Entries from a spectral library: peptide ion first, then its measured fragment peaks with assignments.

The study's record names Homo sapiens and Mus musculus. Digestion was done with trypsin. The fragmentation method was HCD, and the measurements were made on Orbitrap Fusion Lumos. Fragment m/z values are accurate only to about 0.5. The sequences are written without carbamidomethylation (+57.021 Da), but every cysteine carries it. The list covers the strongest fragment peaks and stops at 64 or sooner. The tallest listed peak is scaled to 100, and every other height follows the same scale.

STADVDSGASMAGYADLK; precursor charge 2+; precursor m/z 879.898
129.16 18 y1-H2O+
147.17 16 y1+
161.06 16 a2+
171.17 52 b2-H2O+
185.22 18
187.25 26
189.31 69 b2+
199.35 31
203.21 17
213.29 19
215.51 23
227.38 17
242.25 50 b3-H2O+ or y2-H2O+
260.33 70 y2+ or b3+
268.31 48
285.34 18
286.31 29
288.35 62
311.38 27
312.47 22
313.29 17
330.30 32
350.47 17
357.29 32 b4-H2O+
358.38 16
359.38 17
369.40 18
373.34 54
375.32 100 y3+ or b4+
385.26 19
387.38 17
395.36 17
399.34 48
401.34 30
408.51 16
410.51 17
411.53 16
413.29 20
415.25 19
428.51 25
446.31 66 y4+
456.18 38 b5-H2O+
457.92 19
474.26 43 b5+
488.24 25
494.47 24
512.54 30
543.14 16
555.03 16
593.36 21
609.17 20
611.33 18
634.15 20
666.39 64 y6+
670.20 26
677.53 18
705.32 16 a8+
724.65 23
733.33 19 b8+
737.38 42 y7+
1071.83 25
1170.65 21 y12+
1247.71 24
1285.79 76 y13+
Match probability: 99%

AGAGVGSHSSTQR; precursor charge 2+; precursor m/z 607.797
110.05 20 Imm-H
120.12 9
175.34 17 y1+
200.32 14 b3+
244.23 20
254.21 9
257.30 26 b4+
328.34 15 a5+
364.26 38
381.01 29
396.48 10
401.75 9
405.00 10
421.98 14
430.44 25 y8++
431.34 9
460.54 11
461.57 14
476.31 13
479.84 16
480.45 9
483.11 11
491.36 11 y4+
492.87 10
500.26 10
507.09 13
508.38 44 y10++
517.27 18
530.09 17
532.96 9
538.53 15
542.08 15
543.91 100 y11++
546.72 19
547.71 16
549.08 10
550.21 9
553.94 12
555.48 14
556.48 11
559.13 25
562.00 10
567.79 11
570.01 9
571.98 34
572.72 27
575.12 9
576.70 9
578.51 53 y5+
579.62 14 y5+ iso1
582.64 15
585.13 9
585.96 15
588.40 35
589.47 29
590.35 66
591.90 21
597.69 15
598.65 63 precursor-H2O++
599.35 47
609.94 15
637.60 16 b8+
715.13 11
859.05 13
Match probability: 99%

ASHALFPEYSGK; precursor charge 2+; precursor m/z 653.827
110.14 38 Imm-H
120.15 22 Imm-F
129.29 49 y1-H2O+
130.32 20
147.17 48 y1+
185.24 26
204.31 19 y2+
213.24 29
215.25 15
217.26 21
227.19 16
260.30 30
262.26 74
263.16 40
278.29 100 b3-H2O+
279.30 33
280.48 31
291.15 23 y3+
296.30 50 b3+
324.26 14
347.34 27
348.45 22
357.28 54
360.23 26
367.26 52 b4+
375.41 57
376.30 59
382.39 17
390.32 20
391.31 15
392.29 15
431.48 14
445.07 18
454.27 26 y4+
462.44 20 b5-H2O+
479.26 39
480.46 38
481.74 16
503.59 20
506.24 19
507.21 28
520.68 15
522.17 20
528.38 14
539.23 20
574.93 65 y10++
582.98 17
591.87 24
600.39 15
603.05 16
604.01 38
605.17 16
618.49 14 y11++
626.26 14
627.49 43 b6+
635.34 33
636.38 43
644.00 26
645.00 65 precursor-H2O++
648.01 19
680.34 69 y6+
681.45 21 y6+ iso1
719.95 15
827.34 16 y7+
Match probability: 99%

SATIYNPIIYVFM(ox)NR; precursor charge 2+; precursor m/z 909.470
136.20 20 Imm-Y
159.27 16 b2+
175.33 16 y1+
187.27 23
201.38 12
211.21 16
215.31 13
242.34 29 b3-H2O+
243.13 11
244.27 13
258.51 14
260.21 31 b3+
263.27 35
272.39 24
277.19 16
320.23 11
327.20 21
331.08 17
345.37 15 a4+
355.30 44 b4-H2O+
356.23 13 b4-H2O+ iso1
373.36 24 b4+
376.34 21
430.17 14
435.21 23
436.32 15
445.74 11
448.91 13
456.71 19
466.41 13
490.66 13
492.77 13
517.99 15
519.05 15
520.17 12
532.94 13
533.97 22
536.40 12 b5+
544.92 18
548.34 52
557.18 11
560.33 13
572.29 13
583.36 19 y4+
587.17 16
588.36 11
601.69 20
615.22 15
619.41 45
632.44 20 b6-H2O+
633.27 19
642.03 12 y10++
647.31 100
650.12 19
670.38 11
680.31 16
682.28 23 y5+
683.45 11 y5+ iso1
707.97 14
744.12 14
1132.81 12
1168.64 48 y9+
1169.66 16 y9+ iso1
1282.89 27 y10+
Match probability: 99%

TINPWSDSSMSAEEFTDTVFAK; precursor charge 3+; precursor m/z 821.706
102.08 31
120.22 45 Imm-F
130.03 26
147.28 44 y1+
159.09 39 Imm-W
187.21 100 a2+
201.27 28 y2-NH3+
215.21 66 b2+
218.23 37 y2+
259.03 20
260.22 33
284.20 42
286.34 28
288.20 24
300.26 22
329.37 89 b3+
365.31 90 y3+
372.65 25
399.30 31
414.49 25
417.42 29
451.29 22 b8++
464.16 27
464.98 42 y8++
468.24 25
471.87 21
479.34 27
485.23 34
486.37 41
489.24 19
496.09 59
506.09 42
506.76 19
513.45 28
544.34 20
556.70 31
564.39 20
565.31 46 y5+
566.32 24
576.26 54
581.16 31
590.24 19
593.97 23 y10++
595.14 52
599.88 20
605.23 31
612.22 41
630.42 37 b12-H2O++
639.38 22 b12++
652.89 23
660.46 25
680.37 82 y6+
681.45 51
687.70 22
695.60 19
698.86 21
704.27 20 b13++
744.64 23
781.48 97 y7+
782.54 52 y7+ iso1
1057.59 34 y9+
1131.68 68
1186.86 30
1230.74 23
Match probability: 99%

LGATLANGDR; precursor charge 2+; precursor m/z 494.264
110.09 13
129.15 22
130.34 12
147.24 14
171.26 28 b2+
173.07 14
175.25 28 y1+
183.20 26
184.16 15
199.43 43
200.41 19
201.24 32
211.35 12
212.30 13
217.27 18
227.33 16
228.29 20
229.32 13
242.32 13 b3+
245.23 12
250.31 42
272.25 13 y2-H2O+
273.19 15 y2-NH3+
311.45 14
339.03 13
340.39 17
343.28 37 b4+
344.42 25
347.23 12 y3+
371.22 13
379.66 14
380.61 19
410.30 13
428.40 16
429.90 17
437.28 14
459.12 15
461.19 22 y4+
462.14 19
476.36 31
477.43 17
484.83 46
485.72 100 precursor-H2O++
513.27 16
514.69 34
531.41 18
532.52 80 y5+
561.29 20
568.61 14
601.81 27
628.37 13
629.37 21
630.58 24
632.41 15
645.30 35 y6+
660.29 23
689.30 12
731.50 15
746.44 28 y7+
757.39 13
758.30 23
759.28 19
760.40 49
761.46 27
Match probability: 99%